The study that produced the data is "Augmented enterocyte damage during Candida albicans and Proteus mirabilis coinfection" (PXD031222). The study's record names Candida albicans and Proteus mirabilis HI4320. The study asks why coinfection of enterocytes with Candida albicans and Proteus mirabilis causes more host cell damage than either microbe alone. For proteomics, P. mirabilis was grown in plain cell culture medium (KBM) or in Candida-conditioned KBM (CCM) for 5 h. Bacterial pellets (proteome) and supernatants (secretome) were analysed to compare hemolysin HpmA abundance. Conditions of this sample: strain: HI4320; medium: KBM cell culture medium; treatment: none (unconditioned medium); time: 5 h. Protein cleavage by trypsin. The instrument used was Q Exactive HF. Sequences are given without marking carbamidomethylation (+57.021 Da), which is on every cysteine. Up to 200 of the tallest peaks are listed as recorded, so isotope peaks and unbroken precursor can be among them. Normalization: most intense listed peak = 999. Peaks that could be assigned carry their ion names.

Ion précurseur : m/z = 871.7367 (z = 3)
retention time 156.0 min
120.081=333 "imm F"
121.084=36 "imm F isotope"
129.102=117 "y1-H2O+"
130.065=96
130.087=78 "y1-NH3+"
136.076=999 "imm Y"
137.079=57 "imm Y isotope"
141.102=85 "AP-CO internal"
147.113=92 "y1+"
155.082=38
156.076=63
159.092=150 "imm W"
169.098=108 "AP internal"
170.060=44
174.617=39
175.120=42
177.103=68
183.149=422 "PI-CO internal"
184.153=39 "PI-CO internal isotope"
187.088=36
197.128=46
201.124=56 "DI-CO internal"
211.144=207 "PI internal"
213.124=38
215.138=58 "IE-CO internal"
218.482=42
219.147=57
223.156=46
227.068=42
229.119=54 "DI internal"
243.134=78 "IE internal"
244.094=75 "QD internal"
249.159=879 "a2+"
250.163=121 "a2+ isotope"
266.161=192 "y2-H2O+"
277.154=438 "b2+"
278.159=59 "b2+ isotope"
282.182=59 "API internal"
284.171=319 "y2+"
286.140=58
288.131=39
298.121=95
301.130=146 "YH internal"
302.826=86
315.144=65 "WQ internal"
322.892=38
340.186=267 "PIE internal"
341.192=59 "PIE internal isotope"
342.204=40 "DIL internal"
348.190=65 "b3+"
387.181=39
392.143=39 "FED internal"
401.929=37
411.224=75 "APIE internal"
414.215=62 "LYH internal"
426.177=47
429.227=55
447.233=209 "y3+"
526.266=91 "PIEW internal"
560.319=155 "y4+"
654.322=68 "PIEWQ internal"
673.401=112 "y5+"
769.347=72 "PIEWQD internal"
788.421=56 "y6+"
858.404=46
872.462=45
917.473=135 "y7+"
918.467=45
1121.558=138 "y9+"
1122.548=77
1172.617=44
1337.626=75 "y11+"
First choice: LYAPIEWQDCSEGFEDILYHK
Posterior probability: 0.99
Mods: only the fixed ones | Calculated monoisotopic mass: 2612.1893 Da | Error: -0.4 ppm | Explained intensity: 83% | Bond coverage: 11 of 20 | Neutral mass: 2612.188 Da | Order taken from the database: L1-Y2, P4-C10, S11-E12, G13-F14